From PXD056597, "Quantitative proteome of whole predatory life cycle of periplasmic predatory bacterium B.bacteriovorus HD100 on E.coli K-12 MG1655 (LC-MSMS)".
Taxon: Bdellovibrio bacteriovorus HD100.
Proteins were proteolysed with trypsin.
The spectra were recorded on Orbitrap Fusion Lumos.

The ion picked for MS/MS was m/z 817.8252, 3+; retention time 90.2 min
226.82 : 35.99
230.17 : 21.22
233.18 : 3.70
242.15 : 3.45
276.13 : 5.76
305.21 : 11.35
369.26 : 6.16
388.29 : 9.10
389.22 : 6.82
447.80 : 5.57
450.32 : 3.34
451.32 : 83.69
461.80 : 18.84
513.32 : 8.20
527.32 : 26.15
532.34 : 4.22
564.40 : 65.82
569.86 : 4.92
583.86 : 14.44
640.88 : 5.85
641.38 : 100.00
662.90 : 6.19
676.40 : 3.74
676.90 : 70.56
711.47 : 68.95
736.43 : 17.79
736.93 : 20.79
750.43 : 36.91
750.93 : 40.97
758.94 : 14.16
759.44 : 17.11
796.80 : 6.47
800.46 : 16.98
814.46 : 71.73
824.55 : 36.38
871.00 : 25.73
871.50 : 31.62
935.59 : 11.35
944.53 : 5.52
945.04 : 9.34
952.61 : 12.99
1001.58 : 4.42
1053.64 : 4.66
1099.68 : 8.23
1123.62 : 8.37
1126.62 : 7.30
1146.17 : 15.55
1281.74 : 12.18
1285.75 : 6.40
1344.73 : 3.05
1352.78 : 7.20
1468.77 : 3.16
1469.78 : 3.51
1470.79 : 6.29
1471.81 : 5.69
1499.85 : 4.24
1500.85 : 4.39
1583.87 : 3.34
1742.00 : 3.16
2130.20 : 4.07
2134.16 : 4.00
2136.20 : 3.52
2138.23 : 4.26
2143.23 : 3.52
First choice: [+304.2071]-K[+304.2071]GQMLDAFQLFLK[+304.2071] [0.99]
Modifications: a TMTpro tag on the N-terminus, a TMTpro tag on K1 and a TMTpro tag on K13 | Molecular formula: C96[13C]21H190N20[15N]6O27S | Explained intensity: 74% | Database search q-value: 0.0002 | Protein's organism: Bdellovibrio bacteriovorus | Observed mass: 2450.454 Da
Peak labels: 451.32 y1 | 564.40 y2 | 711.47 y3 | 824.55 y4 | 952.61 y5 | 1099.68 y6 | 1285.75 y8 | 369.26 b1(2+) | 461.80 b3(2+) | 1053.64 b4 | 527.32 b4(2+) | 583.86 b5(2+) | 1281.74 b6 | 641.38 b6(2+) | 1352.78 b7 | 676.90 b7(2+) | 1499.85 b8 | 750.43 b8(2+) | 814.46 b9(2+) | 871.00 b10(2+) | 944.53 b11(2+) | 935.59 y5-NH3 | 242.15 int(QL) | 276.13 int(FQ) | 389.22 int(FQL) | 305.21 intact tag | 750.93 b8(2+) 13C | 871.50 b10(2+) 13C | 945.04 b11(2+) 13C | 1500.85 b8 13C